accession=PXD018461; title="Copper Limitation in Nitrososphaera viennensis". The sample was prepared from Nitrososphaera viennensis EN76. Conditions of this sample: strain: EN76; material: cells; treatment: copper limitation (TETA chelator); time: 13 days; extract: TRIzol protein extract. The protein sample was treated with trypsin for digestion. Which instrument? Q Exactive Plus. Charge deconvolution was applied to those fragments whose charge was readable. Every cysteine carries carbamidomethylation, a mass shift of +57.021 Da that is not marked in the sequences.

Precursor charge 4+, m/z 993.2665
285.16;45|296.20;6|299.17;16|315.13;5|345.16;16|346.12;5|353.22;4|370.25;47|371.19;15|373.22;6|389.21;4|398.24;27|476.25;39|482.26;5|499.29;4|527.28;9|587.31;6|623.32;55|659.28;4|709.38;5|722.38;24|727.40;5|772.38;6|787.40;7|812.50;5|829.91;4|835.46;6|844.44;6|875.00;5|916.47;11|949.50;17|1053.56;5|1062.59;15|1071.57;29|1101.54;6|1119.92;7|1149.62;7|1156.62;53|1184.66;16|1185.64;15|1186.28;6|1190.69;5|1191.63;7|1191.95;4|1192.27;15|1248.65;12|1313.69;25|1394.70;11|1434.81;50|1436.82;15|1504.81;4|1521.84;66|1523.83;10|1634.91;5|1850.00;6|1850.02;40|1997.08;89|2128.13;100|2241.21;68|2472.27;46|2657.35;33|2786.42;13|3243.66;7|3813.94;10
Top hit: GVAGIESLSKELEGQCALMFTNISPFKLNLVFSQNK
Confidence in the match: 0.99
Modifications: only the fixed ones; Calculated monoisotopic mass: 3969.0380 Da; Matched intensity: 84%; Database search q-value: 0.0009; From protein: Large ribosomal subunit protein uL10 (rpl10p, A0A060HH77); Position in protein: 77-112; Organism: Nitrososphaera viennensis; Measured neutral mass: 3969.037 Da
Assignments:
285.16;45 = b4|296.20;6 = ?|299.17;16 = ?|315.13;5 = internal-EGQ|345.16;16 = internal-CAL|346.12;5 = internal-GQC|353.22;4 = ?|370.25;47 = a5|371.19;15 = internal-AGIE|373.22;6 = internal-PFK|389.21;4 = y3|398.24;27 = b5|476.25;39 = y4|482.26;5 = ?|499.29;4 = a6|527.28;9 = b6|587.31;6 = ?|623.32;55 = y5|659.28;4 = ?|709.38;5 = b8-H2O|722.38;24 = y6|727.40;5 = b8|772.38;6 = ?|787.40;7 = ?|812.50;5 = ?|829.91;4 = b16++|835.46;6 = y7|844.44;6 = ?|875.00;5 = y15++|916.47;11 = ?|949.50;17 = y8|1053.56;5 = b11-H2O|1062.59;15 = y9|1071.57;29 = b11|1101.54;6 = ?|1119.92;7 = ?|1149.62;7 = ?|1156.62;53 = y20++|1184.66;16 = b12|1185.64;15 = ?|1186.28;6 = ?|1190.69;5 = y10|1191.63;7 = ?|1191.95;4 = ?|1192.27;15 = ?|1248.65;12 = ?|1313.69;25 = b13|1394.70;11 = ?|1434.81;50 = y12|1436.82;15 = ?|1504.81;4 = y13-NH3|1521.84;66 = y13|1523.83;10 = ?|1634.91;5 = y14|1850.00;6 = ?|1850.02;40 = y16|1997.08;89 = y17|2128.13;100 = y18|2241.21;68 = y19|2472.27;46 = y21|2657.35;33 = y23|2786.42;13 = y24|3243.66;7 = y28|3813.94;10 = y34